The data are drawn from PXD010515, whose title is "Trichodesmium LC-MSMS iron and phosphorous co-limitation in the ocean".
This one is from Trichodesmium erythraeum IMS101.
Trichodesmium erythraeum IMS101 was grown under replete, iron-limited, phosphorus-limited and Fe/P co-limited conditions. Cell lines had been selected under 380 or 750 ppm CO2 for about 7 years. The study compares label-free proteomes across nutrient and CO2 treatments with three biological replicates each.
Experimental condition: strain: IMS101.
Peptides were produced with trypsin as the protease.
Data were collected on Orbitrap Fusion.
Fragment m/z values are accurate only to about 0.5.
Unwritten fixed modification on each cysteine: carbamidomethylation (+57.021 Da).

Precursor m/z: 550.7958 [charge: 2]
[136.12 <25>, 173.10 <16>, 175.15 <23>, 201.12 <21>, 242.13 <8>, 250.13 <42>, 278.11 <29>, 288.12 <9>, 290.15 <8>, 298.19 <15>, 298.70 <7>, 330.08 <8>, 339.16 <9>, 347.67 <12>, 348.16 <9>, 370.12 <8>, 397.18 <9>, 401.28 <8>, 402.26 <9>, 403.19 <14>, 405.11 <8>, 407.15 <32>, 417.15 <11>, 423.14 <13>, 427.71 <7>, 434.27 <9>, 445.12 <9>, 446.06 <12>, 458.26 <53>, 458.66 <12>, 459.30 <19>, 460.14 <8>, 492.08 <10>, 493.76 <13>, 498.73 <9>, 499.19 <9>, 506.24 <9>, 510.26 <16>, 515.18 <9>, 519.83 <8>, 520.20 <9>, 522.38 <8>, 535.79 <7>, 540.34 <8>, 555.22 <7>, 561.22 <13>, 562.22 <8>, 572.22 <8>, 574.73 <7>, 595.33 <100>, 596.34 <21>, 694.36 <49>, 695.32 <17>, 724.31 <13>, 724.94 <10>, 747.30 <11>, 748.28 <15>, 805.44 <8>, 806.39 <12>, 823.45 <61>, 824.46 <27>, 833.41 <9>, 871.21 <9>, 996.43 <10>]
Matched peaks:
- y1 +R, 175.15
- y2 +I, 288.12
- y3 +I, 401.28
- y4 +G, 458.26
- y5 +H, 595.33
- y5(2+), 298.19
- y6 +V, 694.36
- y6(2+), 347.67
- y7 +E, 823.45
- y8(2+) +Y, 493.76
- b2 +NY, 278.11
- b3 +E, 407.15
- b4 +V, 506.24
- y7-18, 805.44
- y7-17, 806.39
- a2, 250.13
- immonium Y, 136.12
- y5 13C, 596.34
- y6 13C, 695.32
- y7 13C, 824.46
Top candidate: NYEVHGIIR
Assignment confidence: 0.99
Other candidates: nothing close
Theoretical neutral mass: 1099.5774 Da | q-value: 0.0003 | Taxon: Trichodesmium erythraeum | Neutral mass: 1099.577 Da | Residues whose order the peaks leave open: none